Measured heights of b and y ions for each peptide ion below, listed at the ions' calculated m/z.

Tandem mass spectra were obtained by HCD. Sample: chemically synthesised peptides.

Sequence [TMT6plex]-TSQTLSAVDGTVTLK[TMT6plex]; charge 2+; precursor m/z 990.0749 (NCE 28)
331.2179|19.0 (b1)
376.2757|57.0 (y1)
418.2499|9.0 (b2)
489.3598|21.0 (y2)
546.3085|21.0 (b3)
590.4075|36.0 (y3)
647.3562|22.0 (b4)
689.4759|11.0 (y4)
760.4402|37.0 (b5)
790.5236|3.0 (y5)
847.5450|100.0 (y6)
918.5094|25.0 (b7)
962.5720|39.0 (y7)
1017.5778|32.0 (b8)
1061.6404|22.0 (y8)
1132.6047|82.0 (b9)
1189.6262|4.0 (b10)
1219.7096|27.0 (y10)
1290.6738|8.0 (b11)
1332.7936|11.0 (y11)
1389.7423|12.0 (b12)
1433.8413|10.0 (y12)
1490.7899|7.0 (b13)
1561.8999|3.0 (y13)
1603.8740|6.0 (b14)
1648.9319|5.0 (y14)

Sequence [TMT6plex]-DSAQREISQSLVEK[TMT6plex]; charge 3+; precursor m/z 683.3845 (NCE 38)
345.1971|68.0 (b1)
376.2757|100.0 (y1)
394.2166|25.0 (b5^2)
432.2292|30.0 (b2)
458.7379|21.0 (b6^2)
503.2663|53.0 (b3)
505.3183|87.0 (y2)
515.2800|10.0 (b7^2)
558.7960|9.0 (b8^2)
604.3867|56.0 (y3)
622.8253|27.0 (b9^2)
631.3249|32.0 (b4)
666.3412|52.0 (b10^2)
717.4708|19.0 (y4)
722.8833|24.0 (b11^2)
772.4175|16.0 (b12^2)
773.4435|3.0 (y11^2)
787.4260|3.0 (b5)
804.5028|23.0 (y5)
808.9621|3.0 (y12^2)
836.9388|12.0 (b13^2)
852.4781|23.0 (y13^2)
932.5614|6.0 (y6)
1019.5934|12.0 (y7)
1029.5526|2.0 (b7)
1116.5847|4.0 (b8)
1132.6775|3.0 (y8)
1244.6432|2.0 (b9)
1261.7201|6.0 (y9)
1331.6753|4.0 (b10)
1417.8212|6.0 (y10)
1444.7593|5.0 (b11)
1543.8278|2.0 (b12)

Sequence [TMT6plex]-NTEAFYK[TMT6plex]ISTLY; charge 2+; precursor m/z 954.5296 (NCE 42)
295.1652|3.0 (y2)
344.2131|56.0 (b1)
445.2608|27.0 (b2)
574.3034|95.0 (b3)
645.3405|100.0 (b4)
656.8687|62.0 (b7^2)
713.4108|16.0 (b8^2)
756.9268|21.0 (b9^2)
792.4089|89.0 (b5)
807.4506|6.0 (b10^2)
953.5869|13.0 (y6)
955.4723|52.0 (b6)
1116.6503|7.0 (y7)
1263.7186|3.0 (y8)
1312.7301|3.0 (b7)
1334.7557|4.0 (y9)

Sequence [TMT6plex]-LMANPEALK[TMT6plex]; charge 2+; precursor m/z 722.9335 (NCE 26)
343.2543|72.0 (b1)
376.2757|53.0 (y1)
474.2948|45.0 (b2)
489.3598|21.0 (y2)
545.3318|42.0 (b3)
560.3969|33.0 (y3)
659.3748|98.0 (b4)
689.4395|6.0 (y4)
786.4922|100.0 (y5)
885.4702|21.0 (b6)
900.5352|37.0 (y6)
956.5073|16.0 (b7)
971.5723|34.0 (y7)
1069.5913|26.0 (b8)
1102.6128|51.0 (y8)

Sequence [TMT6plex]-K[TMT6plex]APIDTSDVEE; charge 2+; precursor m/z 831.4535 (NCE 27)
277.1030|3.0 (y2)
492.3181|45.0 (b5^2)
542.8420|6.0 (b6^2)
586.3580|5.0 (b7^2)
587.4281|5.0 (b1)
643.8715|100.0 (b8^2)
658.4652|6.0 (b2)
693.4056|45.0 (b9^2)
757.9269|48.0 (b10^2)
868.6021|2.0 (b4)
983.6290|3.0 (b5)
1004.4418|1.0 (y9)
1084.6766|1.0 (b6)
1286.7356|3.0 (b8)
1385.8041|2.0 (b9)

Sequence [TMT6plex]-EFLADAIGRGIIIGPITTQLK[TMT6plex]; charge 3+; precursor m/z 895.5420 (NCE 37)
359.2128|57.0 (b1)
376.2757|100.0 (y1)
489.3598|36.0 (y2)
506.2812|50.0 (b2)
601.8402|9.0 (b9^2)
617.4184|19.0 (y3)
619.3653|38.0 (b3)
630.3509|7.0 (b10^2)
686.8929|20.0 (b11^2)
690.4024|43.0 (b4)
718.4661|23.0 (y4)
743.4350|23.0 (b12^2)
799.9770|12.0 (b13^2)
805.4293|75.0 (b5)
819.5137|31.0 (y5)
828.4877|25.0 (b14^2)
848.5378|8.0 (y14^2)
876.4664|38.0 (b6)
877.0141|6.0 (b15^2)
933.5562|11.0 (b16^2)
940.5983|48.0 (y16^2)
984.0800|9.0 (b17^2)
989.5505|24.0 (b7)
998.1118|5.0 (y17^2)
1029.6505|17.0 (y7)
1033.6304|13.0 (y18^2)
1034.6039|7.0 (b18^2)
1046.5720|9.0 (b8)
1086.6720|33.0 (y8)
1090.1724|8.0 (y19^2)
1098.6332|10.0 (b19^2)
1155.1752|5.0 (b20^2)
1163.7067|14.0 (y20^2)
1199.7561|14.0 (y9)
1202.6731|5.0 (b9)
1312.8402|8.0 (y10)
1372.7786|4.0 (b11)
1482.9457|5.0 (y12)
1485.8627|6.0 (b12)
1598.9468|5.0 (b13)

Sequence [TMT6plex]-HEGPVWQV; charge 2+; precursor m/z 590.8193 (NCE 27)
246.1448|22.0 (y2)
325.6766|3.0 (b4^2)
367.2291|5.0 (b1)
375.2108|29.0 (b5^2)
432.2242|17.0 (y3)
468.2505|41.0 (b6^2)
496.2717|9.0 (b2)
532.2798|100.0 (b7^2)
553.2932|8.0 (b3)
628.3453|1.0 (y5)
650.3459|2.0 (b4)
749.4144|62.0 (b5)
935.4937|34.0 (b6)

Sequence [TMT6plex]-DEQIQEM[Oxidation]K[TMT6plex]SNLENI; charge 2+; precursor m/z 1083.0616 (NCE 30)
345.1971|40.0 (b1)
474.2397|40.0 (b2)
602.2983|40.0 (b3)
715.3824|40.0 (b4)
738.8921|20.0 (b8^2)
782.4081|20.0 (b9^2)
839.4296|40.0 (b10^2)
843.4410|30.0 (b5)
895.9716|50.0 (b11^2)
960.4929|100.0 (b12^2)
972.4836|40.0 (b6)
1017.5143|80.0 (b13^2)
1046.6044|20.0 (y7)
1193.6398|10.0 (y8)
1450.7410|10.0 (y10)